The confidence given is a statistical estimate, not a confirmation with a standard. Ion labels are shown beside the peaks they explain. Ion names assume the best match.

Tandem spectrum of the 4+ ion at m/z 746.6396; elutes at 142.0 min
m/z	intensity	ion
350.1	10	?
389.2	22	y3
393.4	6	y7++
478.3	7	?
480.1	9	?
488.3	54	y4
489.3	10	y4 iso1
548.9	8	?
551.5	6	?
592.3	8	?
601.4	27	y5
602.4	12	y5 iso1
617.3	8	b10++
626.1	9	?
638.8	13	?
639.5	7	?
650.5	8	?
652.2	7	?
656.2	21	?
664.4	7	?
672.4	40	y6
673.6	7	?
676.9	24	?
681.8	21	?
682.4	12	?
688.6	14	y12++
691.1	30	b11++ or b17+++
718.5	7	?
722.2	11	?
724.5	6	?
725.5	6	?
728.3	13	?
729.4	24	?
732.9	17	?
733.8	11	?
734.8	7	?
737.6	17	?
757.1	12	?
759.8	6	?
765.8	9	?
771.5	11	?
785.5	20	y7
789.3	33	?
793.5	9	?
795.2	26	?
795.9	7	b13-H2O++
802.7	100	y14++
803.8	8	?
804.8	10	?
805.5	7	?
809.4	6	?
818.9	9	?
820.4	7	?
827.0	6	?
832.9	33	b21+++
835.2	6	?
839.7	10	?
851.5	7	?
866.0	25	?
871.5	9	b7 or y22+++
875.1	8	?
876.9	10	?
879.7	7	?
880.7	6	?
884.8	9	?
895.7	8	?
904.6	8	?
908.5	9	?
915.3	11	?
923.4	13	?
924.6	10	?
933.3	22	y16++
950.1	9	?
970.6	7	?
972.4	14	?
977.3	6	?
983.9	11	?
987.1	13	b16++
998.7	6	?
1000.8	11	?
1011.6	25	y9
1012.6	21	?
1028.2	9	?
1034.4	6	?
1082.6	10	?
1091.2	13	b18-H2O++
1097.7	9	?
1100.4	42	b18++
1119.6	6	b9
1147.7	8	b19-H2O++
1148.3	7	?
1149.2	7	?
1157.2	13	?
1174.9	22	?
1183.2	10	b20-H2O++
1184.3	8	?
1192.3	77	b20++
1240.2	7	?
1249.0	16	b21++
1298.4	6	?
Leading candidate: ELEK[+8.0142]FDTFTNFLDVHQPELAIVFGR[+10.0083]
Confidence in the match: near certain
Elemental formula: C126[13C]12H205N27[15N]6O40 | Calculated monoisotopic mass: 2982.5246 Da | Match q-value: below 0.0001 | Neutral mass: 2982.529 Da | Order not fixed by the main ion series: E1-T9, L12-D13, V14-Q16, P17-E18, F23-R25

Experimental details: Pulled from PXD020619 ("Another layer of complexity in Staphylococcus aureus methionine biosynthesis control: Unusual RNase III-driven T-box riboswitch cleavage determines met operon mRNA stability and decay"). Species sampled: Staphylococcus aureus subsp. aureus str. Newman. Proteins were cut into peptides with trypsin. Ion dissociation was performed by CID. Fragment tolerance: 0.5 m/z.